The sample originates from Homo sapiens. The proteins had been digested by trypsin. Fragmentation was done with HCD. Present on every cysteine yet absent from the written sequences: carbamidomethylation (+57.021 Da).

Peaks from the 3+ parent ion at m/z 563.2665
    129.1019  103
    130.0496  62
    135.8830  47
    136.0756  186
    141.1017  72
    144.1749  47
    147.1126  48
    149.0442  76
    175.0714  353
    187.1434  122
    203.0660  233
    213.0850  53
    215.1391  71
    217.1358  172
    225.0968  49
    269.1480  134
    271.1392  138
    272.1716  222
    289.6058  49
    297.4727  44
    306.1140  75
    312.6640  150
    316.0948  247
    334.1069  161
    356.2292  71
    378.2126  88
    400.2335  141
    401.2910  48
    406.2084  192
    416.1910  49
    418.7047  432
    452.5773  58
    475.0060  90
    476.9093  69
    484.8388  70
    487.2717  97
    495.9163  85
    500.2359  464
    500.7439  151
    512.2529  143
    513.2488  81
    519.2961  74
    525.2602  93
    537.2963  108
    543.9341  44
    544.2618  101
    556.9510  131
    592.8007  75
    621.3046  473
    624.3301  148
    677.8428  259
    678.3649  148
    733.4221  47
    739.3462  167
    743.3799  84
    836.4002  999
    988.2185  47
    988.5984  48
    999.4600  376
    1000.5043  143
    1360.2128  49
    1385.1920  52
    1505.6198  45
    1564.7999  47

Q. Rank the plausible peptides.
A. DSMLK[+114.0429]YPDSHQPR (99%)

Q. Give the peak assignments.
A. y2 272.1716, y3 400.2335, y4++ 269.1480, y5++ 312.6640, y6 739.3462, y7 836.4002, y7++ 418.7047, y8 999.4600, y8++ 500.2359, y9++ 621.3046, y10++ 677.8428, y11+++ 495.9163, b2 203.0660, b3 334.1069, b3-H2O 316.0948, a2 175.0714, a3 306.1140, internal PD 213.0850, internal SH 225.0968, internal LK[+114.0429] 356.2292, internal K[+114.0429]Y-CO 378.2126, internal K[+114.0429]Y 406.2084, internal MLK[+114.0429] 487.2717, internal LK[+114.0429]Y 519.2961, Y immonium 136.0756, y8++ 13C 500.7439